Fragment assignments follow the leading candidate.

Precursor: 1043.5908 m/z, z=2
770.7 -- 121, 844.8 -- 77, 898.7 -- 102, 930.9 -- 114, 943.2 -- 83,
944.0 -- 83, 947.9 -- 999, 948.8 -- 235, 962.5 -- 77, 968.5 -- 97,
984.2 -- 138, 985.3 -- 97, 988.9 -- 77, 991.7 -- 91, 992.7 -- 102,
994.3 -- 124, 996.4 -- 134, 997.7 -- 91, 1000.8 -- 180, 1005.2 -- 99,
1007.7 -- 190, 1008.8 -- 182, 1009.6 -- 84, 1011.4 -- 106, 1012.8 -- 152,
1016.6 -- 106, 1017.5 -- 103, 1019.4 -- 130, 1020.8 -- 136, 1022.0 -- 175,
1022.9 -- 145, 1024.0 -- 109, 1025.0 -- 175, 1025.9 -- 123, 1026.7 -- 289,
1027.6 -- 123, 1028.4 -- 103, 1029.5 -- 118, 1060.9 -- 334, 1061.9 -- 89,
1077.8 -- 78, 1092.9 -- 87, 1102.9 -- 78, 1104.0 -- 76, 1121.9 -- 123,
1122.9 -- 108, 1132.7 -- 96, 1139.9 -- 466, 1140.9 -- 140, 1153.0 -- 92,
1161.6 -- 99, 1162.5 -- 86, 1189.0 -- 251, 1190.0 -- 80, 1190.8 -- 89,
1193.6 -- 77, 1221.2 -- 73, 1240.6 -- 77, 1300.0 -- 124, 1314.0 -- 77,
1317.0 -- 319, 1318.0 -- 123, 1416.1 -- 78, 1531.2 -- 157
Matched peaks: b7 = 770.7; b8 = 898.7; y8 = 947.9; y8 iso1 = 948.8; y9 = 1060.9; y9 iso1 = 1061.9; b10-H2O = 1121.9; b10-H2O iso1 = 1122.9; b10 = 1139.9; b10 iso1 = 1140.9; y10 = 1189.0; y10 iso1 = 1190.0; y11 = 1317.0; y11 iso1 = 1318.0; y12 = 1416.1; y13 = 1531.2
Likeliest peptide: IITEVDVQQLPYLQSIVK [0.90]
Monoisotopic mass: 2085.1722 Da
Precursor mass error: -2.4 ppm
Explained intensity: 41%
Measured neutral mass: 2085.167 Da
Order taken from the database: I1-V5, P11-K18

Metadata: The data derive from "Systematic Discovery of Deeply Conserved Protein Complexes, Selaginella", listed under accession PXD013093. organism=Selaginella moellendorffii. Proteins were subjected to digestion with trypsin. Instrument of acquisition: Orbitrap Fusion Lumos. Fragments were measured at unit resolution, so match them within 0.5 m/z.